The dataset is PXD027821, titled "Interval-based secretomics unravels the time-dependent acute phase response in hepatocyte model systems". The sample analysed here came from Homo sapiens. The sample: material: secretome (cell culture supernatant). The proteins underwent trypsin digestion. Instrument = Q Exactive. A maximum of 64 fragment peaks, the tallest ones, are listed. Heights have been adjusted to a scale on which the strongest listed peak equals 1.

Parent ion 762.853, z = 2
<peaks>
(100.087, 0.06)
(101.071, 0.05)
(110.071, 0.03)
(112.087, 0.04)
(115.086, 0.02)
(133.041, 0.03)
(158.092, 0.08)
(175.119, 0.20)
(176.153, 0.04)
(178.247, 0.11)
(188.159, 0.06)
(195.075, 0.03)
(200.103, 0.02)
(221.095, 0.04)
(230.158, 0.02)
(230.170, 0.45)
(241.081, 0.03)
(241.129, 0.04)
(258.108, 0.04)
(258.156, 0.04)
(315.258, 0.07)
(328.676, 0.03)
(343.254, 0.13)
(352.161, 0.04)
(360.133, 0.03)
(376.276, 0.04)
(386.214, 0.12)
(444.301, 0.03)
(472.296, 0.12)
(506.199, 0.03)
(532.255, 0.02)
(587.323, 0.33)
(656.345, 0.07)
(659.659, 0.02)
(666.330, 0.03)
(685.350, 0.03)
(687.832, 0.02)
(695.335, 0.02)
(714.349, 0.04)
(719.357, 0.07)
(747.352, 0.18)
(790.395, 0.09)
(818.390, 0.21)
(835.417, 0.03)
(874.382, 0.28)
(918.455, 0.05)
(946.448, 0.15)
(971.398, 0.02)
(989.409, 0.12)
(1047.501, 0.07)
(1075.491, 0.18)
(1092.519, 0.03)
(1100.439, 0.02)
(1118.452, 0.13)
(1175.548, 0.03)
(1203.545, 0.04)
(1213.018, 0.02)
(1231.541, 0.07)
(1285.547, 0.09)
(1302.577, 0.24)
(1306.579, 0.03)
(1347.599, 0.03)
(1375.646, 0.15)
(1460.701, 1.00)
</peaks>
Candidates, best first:
1. [TMT6plex]-LEDC[Carbamidomethyl]AQEQM[Oxidation]R | very high, 99%
Modifications: a TMT 6/10/11-plex tag on the N-terminus, carbamidomethylation on C4 and oxidation on M9
Elemental formula: C57[13C]4H102N17[15N]O23S2
Explained intensity: 56%
Backbone bonds with an ion: 9 of 9
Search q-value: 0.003
Measured neutral mass: 1523.691 Da
Cleavage: one end was not made by the enzyme
Ion assignments: [(230.170, "intact tag"), (587.323, "b3"), (874.382, "y7-CH4SO"), (818.390, "b5"), (175.119, "y1"), (1075.491, "b7"), (747.352, "b4"), (946.448, "b6"), (1118.452, "y9-CH4SO"), (343.254, "b1"), (472.296, "b2"), (989.409, "y8-CH4SO"), (386.214, "y3-CH4SO"), (790.395, "a5"), (158.092, "y1-NH3"), (315.258, "a1"), (719.357, "a4"), (1047.501, "a7"), (918.455, "a6"), (101.071, "Q immonium"), (1203.545, "b8"), (714.349, "y6-CH4SO"), (258.156, "y2-CH4SO"), (112.087, "R-NH3 immonium"), (444.301, "a2"), (1175.548, "a8"), (133.041, "C(cam) immonium"), (360.133, "internal C[Carbamidomethyl]AQ")]